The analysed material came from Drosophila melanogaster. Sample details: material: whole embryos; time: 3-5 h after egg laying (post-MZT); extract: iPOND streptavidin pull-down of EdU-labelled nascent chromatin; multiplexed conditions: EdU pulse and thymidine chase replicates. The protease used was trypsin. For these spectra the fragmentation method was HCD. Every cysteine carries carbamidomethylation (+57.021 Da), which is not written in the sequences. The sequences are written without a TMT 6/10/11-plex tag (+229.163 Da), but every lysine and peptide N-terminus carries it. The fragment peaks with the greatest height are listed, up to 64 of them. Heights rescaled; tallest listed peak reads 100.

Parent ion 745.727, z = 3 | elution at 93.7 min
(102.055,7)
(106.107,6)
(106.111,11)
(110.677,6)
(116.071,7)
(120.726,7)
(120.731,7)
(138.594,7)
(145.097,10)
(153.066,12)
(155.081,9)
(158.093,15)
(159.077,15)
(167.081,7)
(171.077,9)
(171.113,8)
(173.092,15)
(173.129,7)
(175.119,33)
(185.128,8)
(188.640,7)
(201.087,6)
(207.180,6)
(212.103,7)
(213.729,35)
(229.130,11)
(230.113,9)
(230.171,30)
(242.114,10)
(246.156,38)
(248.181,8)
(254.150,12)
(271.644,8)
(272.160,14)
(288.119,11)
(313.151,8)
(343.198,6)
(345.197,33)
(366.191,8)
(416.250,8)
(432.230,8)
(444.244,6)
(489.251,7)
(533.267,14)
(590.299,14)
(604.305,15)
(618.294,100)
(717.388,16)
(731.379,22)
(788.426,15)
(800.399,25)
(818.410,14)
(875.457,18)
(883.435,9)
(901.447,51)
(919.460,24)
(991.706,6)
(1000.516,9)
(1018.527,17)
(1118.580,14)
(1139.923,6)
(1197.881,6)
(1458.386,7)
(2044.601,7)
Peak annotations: 618.294 is b4; 901.447 is b7-H2O; 246.156 is y2; 175.119 is y1; 345.197 is b1; 230.171 is whole tag; 800.399 is b6-H2O; 919.460 is b7; 731.379 is b5; 875.457 is y9; 1018.527 is b8; 717.388 is y7; 159.077 is internal-AS; 604.305 is y6; 158.093 is y1-NH3; 173.092 is internal-AT; 788.426 is y8; 818.410 is b6; 533.267 is y5; 272.160 is internal-VAT; 1118.580 is y12; 590.299 is a4; 254.150 is internal-VAT-H2O; 288.119 is internal-SAE; 229.130 is y2-NH3; 145.097 is internal-AT-CO; 1000.516 is b8-H2O; 155.081 is internal-AT-H2O; 230.113 is internal-ASA; 171.113 is internal-VA; 185.128 is internal-AL; 432.230 is b2; 212.103 is internal-ASA-H2O; 102.055 is imm. E; 489.251 is b3; 343.198 is internal-VATA; 201.087 is internal-AE
First choice: N[+0.9840]SGEISTVVATASALASAEAR
Probability: 99%
Mods: deamidation on N1
Calculated mass: 2234.1593 Da
Cleavages seen: 16 of 20
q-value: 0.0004
Measured neutral mass: 2234.159 Da
Stretches of unproven order: A10-A12, S17-E19